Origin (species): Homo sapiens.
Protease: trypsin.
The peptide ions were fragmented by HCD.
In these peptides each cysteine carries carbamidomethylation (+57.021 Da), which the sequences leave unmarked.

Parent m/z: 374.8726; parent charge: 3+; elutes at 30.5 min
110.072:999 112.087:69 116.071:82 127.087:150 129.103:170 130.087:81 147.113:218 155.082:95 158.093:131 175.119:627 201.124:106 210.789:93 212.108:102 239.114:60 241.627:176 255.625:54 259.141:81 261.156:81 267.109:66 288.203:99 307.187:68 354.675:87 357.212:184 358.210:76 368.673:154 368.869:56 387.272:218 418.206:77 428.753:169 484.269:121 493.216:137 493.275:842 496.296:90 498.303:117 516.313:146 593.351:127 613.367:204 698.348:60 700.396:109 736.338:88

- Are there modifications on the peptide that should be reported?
  No, there is none to report.

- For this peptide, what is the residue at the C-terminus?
  Arginine, i.e. R.

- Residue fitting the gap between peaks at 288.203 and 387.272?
  Taking the difference yields 99.069, in agreement with valine (V), residue mass 99.068.

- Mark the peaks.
  175.12 y_1, 288.20 y_2, 387.27 y_3, 516.31 y_4, 613.37 y_5, 307.19 y_5^2, 700.40 y_6, 428.75 y_7^2, 493.28 y_8^2, 267.11 b_2, 212.11 b_3^2, 255.63 b_4^2, 736.34 b_6, 368.67 b_6^2, 418.21 b_7^2, 158.09 y_1-NH3, 498.30 y_4-H2O, 484.27 y_8-H2O^2, 493.22 b_4-NH3, 239.11 a_2, 368.87 precursor-H2O^3, 110.07 imm H, 112.09 imm R-NH3

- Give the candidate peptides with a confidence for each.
  #1 HERSPEVLR, very strong

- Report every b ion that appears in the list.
  b2, b3, b4, b6 and b7.

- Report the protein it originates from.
  Envoplakin (EVPL, Q92817), residues 1260 to 1268.

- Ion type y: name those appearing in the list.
  y1, y2, y3, y4, y5, y6, y7 and y8.